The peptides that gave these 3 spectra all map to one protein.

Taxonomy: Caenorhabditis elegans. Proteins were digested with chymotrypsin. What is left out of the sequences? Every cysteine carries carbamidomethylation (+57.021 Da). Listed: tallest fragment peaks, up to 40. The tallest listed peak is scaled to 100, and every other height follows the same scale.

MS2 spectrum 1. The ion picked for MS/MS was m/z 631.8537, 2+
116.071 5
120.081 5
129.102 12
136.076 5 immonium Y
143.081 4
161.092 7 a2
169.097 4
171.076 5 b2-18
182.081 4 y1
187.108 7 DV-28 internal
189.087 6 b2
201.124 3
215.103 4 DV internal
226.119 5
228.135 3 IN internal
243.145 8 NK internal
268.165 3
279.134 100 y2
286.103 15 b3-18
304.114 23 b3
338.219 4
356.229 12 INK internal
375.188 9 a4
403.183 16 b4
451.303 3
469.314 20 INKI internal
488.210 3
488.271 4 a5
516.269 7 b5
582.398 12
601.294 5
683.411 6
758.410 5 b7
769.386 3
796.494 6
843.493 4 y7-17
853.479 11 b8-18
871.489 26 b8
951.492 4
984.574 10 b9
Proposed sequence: STDVINKILPY
Conf.: high
Close rivals: none

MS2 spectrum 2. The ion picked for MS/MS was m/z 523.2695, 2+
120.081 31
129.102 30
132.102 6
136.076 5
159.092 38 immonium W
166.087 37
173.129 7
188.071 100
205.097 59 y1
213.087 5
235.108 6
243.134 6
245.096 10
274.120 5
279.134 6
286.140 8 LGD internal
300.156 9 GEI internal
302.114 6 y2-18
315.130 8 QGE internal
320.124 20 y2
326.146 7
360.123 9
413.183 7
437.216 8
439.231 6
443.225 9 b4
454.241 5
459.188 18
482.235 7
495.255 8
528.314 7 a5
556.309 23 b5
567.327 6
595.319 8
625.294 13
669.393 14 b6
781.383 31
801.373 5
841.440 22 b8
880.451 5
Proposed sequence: KQGEILGDW
Conf.: high
Close rivals: none

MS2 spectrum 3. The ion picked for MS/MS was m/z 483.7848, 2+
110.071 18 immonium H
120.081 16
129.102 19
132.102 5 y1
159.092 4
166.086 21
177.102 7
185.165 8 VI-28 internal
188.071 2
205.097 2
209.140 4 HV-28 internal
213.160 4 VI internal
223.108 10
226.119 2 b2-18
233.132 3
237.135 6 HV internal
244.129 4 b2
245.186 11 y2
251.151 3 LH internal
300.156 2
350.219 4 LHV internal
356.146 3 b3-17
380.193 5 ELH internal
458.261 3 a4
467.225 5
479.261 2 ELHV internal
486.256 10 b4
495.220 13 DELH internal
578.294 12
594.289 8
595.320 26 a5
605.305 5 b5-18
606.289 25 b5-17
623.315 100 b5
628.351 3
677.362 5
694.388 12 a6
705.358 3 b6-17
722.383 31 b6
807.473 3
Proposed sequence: KDELHVIL
Conf.: high
Close rivals: none

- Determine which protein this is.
  Probable ADP-dependent glucokinase (C50D2.7, Q86S40).

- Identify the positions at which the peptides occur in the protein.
  KDELHVIL (196-203), KQGEILGDW (206-214), STDVINKILPY (300-310).

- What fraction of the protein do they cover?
  28 of its 502 residues (6%).